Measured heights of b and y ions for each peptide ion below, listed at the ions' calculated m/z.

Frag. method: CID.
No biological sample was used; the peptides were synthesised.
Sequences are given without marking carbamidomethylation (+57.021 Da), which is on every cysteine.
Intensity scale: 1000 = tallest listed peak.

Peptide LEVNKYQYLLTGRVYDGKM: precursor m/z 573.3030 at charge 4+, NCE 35
683.374,1000 b11++
650.336,190 y16+++
726.373,150 y18+++
513.755,70 y9++
243.134,60 b2
708.371,60 y12++
626.840,40 y11++
335.175,30 y3
463.232,30 y8++
613.265,20 y5
853.932,20 y14++
342.202,10 b3
519.766,10 b8++
772.401,10 y13++

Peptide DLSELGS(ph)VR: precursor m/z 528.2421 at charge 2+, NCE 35
498.207,1000 y4
827.366,570 y7
229.118,440 b2
558.277,440 b5
611.291,440 y5
470.729,410 y8++
414.187,210 y7++
441.186,210 y3
445.193,190 b4
740.334,170 y6
175.119,150 y1
316.150,130 b3
615.298,110 b6
274.187,50 y2
881.365,50 b8
782.297,40 b7
940.450,40 y8
249.607,20 y4++
370.671,20 y6++
306.149,10 y5++

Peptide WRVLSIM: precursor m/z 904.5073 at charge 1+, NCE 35
755.456,1000 b6
642.372,356 b5
343.188,207 b2
555.340,126 b4
718.428,103 y6
442.256,46 b3
463.258,23 y4
350.174,11 y3
562.327,11 y5

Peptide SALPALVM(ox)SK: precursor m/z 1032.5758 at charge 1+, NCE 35
761.423,1000 y7
652.403,320 b7
381.180,270 y3
874.507,220 y8
480.249,160 y4
593.333,150 y5
553.334,140 b6
799.438,130 b8
886.470,110 b9
440.250,50 b5
369.213,20 b4
664.370,20 y6
945.544,10 y9